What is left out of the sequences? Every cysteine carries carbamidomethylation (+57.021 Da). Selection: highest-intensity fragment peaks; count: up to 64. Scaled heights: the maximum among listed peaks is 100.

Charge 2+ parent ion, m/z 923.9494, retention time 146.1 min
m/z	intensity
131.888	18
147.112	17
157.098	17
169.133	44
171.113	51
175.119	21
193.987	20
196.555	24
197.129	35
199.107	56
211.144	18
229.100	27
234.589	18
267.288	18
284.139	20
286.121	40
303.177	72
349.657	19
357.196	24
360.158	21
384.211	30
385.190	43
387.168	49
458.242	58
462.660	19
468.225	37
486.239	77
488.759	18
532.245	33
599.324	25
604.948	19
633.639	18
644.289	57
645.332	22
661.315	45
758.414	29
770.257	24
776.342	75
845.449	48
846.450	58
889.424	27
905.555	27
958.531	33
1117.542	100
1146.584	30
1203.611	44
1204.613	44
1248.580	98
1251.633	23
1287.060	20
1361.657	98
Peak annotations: y1 147.112, y5 661.315, y6 776.342, y7 889.424, y9 1117.542, y10 1248.580, y11 1361.657, b2 199.107, b4 387.168, b5 486.239, b6 599.324, y5-NH3 644.289, b5-H2O 468.225, a2 171.113, a5 458.242, GV internal 157.098, PM internal 229.100, PMG internal 286.121, IMD internal 360.158, PMGV internal 385.190
Peptide: TPMGVIMDLLDQQEEK
Certainty: 99%
Modifications: none
Elemental formula: C78H131N19O28S2
Monoisotopic mass: 1845.8852 Da
Share of listed intensity explained: 53%
Bond coverage: 9 of 15
Protein: PRA1 family protein (ARL6IP5, A0A671UBX2)
Species: Sparus aurata
Observed mass: 1845.884 Da
Residues the ladder does not order: T1-P2, M3-G4, D8-L9, Q12-E15
Looks chimeric with: VPVPWVSGTSASTPVVGGMLSLINDQR/3 at m/z 923.15, with y1 175.119, b2 197.129, y2 303.177, y4 532.245, y5 645.332, y6 758.414, y7 845.449, y8 958.531, y11 1203.611

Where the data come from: Sample organism: Sparus aurata. Cleavage enzyme: trypsin. Tandem mass spectra were obtained on Q Exactive.